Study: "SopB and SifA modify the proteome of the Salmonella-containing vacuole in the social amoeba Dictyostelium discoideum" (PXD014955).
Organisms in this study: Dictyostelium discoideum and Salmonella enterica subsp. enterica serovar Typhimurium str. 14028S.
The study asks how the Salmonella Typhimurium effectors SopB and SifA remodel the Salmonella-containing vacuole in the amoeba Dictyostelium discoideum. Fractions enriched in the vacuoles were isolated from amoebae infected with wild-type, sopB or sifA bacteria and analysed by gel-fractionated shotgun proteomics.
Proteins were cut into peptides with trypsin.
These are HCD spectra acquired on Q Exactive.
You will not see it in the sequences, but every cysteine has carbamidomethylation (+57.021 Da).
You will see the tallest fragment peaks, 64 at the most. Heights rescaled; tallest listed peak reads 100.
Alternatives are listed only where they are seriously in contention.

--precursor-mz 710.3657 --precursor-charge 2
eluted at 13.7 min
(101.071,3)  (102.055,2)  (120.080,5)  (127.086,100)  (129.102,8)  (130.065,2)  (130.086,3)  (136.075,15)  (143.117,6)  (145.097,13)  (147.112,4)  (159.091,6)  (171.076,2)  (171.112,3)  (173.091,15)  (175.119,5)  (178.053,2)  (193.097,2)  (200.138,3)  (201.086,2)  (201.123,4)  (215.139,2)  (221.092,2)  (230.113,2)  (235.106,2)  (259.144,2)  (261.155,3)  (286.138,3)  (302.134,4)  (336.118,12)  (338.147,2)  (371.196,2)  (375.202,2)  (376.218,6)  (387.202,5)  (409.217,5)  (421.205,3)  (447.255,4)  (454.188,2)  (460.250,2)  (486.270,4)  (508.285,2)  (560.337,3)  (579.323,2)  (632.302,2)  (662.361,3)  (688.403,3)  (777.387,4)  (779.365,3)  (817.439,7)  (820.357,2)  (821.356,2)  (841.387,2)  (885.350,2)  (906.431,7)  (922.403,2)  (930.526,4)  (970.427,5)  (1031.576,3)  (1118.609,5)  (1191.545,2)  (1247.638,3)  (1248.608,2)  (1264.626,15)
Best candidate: TAESTLEQLATQK (0.90)
PTMs: none; Elemental formula: C59H102N16O24; Calculated monoisotopic mass: 1418.7253 Da; Mass error: -5.9 ppm; Intensity explained: 27%; Protein: V-SNARE family protein (vti1B, Q54R67); Precursor neutral mass: 1418.717 Da; Order taken from the database: T1-A2, T11-Q12
Peaks accounted for:
173.091 → b2
145.097 → a2
129.102 → y1-H2O
817.439 → y7
376.218 → y3
409.217 → y7(2+)
1118.609 → y10
147.112 → y1
447.255 → y4
930.526 → y8
302.134 → b3
1031.576 → y9
560.337 → y5
688.403 → y6
101.071 → imm(Q)
1247.638 → y11
130.086 → y1-NH3
102.055 → imm(E)